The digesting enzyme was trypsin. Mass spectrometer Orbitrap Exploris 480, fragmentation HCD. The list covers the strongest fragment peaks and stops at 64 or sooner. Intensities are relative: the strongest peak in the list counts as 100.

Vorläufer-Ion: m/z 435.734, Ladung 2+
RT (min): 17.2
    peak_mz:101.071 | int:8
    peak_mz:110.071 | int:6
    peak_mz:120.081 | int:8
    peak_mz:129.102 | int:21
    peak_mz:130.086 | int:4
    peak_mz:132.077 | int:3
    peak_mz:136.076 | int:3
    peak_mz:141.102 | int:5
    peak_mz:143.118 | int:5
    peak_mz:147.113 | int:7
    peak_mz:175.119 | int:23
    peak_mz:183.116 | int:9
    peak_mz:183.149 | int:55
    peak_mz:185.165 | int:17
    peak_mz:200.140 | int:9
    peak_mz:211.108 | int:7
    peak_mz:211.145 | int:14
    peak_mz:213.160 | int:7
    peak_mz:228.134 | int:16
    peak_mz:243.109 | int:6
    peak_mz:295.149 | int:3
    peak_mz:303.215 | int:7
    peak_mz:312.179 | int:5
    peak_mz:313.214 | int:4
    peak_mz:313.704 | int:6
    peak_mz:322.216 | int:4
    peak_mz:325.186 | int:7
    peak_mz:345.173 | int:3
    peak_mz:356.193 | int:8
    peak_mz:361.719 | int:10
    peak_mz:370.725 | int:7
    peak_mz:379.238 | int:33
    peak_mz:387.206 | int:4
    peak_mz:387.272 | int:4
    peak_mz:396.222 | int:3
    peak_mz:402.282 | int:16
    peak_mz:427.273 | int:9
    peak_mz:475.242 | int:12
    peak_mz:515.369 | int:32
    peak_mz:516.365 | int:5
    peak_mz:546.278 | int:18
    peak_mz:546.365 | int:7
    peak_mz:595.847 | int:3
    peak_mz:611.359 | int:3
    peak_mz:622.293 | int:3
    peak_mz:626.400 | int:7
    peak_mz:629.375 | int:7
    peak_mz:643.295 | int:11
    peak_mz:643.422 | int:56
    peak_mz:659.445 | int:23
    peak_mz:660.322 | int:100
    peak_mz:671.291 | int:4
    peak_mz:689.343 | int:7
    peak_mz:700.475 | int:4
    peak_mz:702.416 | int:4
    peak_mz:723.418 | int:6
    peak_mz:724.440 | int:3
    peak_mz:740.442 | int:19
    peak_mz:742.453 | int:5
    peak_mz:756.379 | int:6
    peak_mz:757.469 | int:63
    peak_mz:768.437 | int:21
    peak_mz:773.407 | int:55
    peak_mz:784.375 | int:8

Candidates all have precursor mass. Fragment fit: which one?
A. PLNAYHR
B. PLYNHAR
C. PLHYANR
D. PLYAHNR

Result: A, PLNAYHR. How many b and y ions match? 10 for A, 5 for B, 5 for C and 5 for D.

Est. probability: 99%
Fragment assignments: imm H at 110.071 | imm Y at 136.076 | y1 at 175.119 | a2 at 183.149 | b2 at 211.145 | y2-17 at 295.149 | y2 at 312.179 | b3 at 325.186 | y6(2+) at 387.206 | b4 at 396.222 | y3 at 475.242 | y4 at 546.278 | y5-17 at 643.295 | y5 at 660.322 | y6-17 at 756.379 | y6 at 773.407